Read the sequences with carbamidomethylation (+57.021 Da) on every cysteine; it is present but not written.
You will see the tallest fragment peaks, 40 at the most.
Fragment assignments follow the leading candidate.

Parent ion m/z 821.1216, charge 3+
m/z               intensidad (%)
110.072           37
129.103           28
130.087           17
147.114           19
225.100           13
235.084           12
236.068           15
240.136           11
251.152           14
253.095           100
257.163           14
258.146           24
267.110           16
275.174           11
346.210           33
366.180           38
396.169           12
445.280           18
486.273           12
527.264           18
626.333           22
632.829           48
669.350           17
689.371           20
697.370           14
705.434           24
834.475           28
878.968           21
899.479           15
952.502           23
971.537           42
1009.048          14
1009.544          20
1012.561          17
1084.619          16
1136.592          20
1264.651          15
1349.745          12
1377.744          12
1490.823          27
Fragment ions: 253.095 b(2)+; 632.829 b(10)++; 971.537 y(8)+; 366.180 b(3)+; 110.072 Imm-H; 346.210 y(3)+; 129.103 y(1)-H2O+; 834.475 y(7)+; 1490.823 b(12)+; 258.146 y(2)-NH3+; 705.434 y(6)+; 952.502 b(15)++; 878.968 b(14)++; 689.371 b(11)++; 1009.544 b(16)++ 13C; 1136.592 b(9)+; 147.114 y(1)+; 445.280 y(4)+; 527.264 IHEF internal; 669.350 b(5)+; 130.087 y(1)-NH3+; 267.110 HE internal; 1084.619 y(9)+; 1264.651 b(10)+; 236.068 b(2)-NH3+; 1009.048 b(16)++; 257.163 y(2)-H2O+; 251.152 HI internal; 225.100 a(2)+; 1349.745 a(11)+; 486.273 y(8)++; 235.084 b(2)-H2O+; 1377.744 b(11)+; 275.174 y(2)+
Peptide: N[+0.9840]HIFRPQIEQIIHEFLVAQK (prob. 99%)
Molecular formula: C114H177N31O30
Error: +6.2 ppm
Backbone bonds with an ion: 14 of 19
Neutral mass: 2460.343 Da
Residues whose order the peaks leave open: N1-H2, F4-R5, P6-E9

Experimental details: Sampled organism(s): Homo sapiens. Precursors were fragmented using HCD.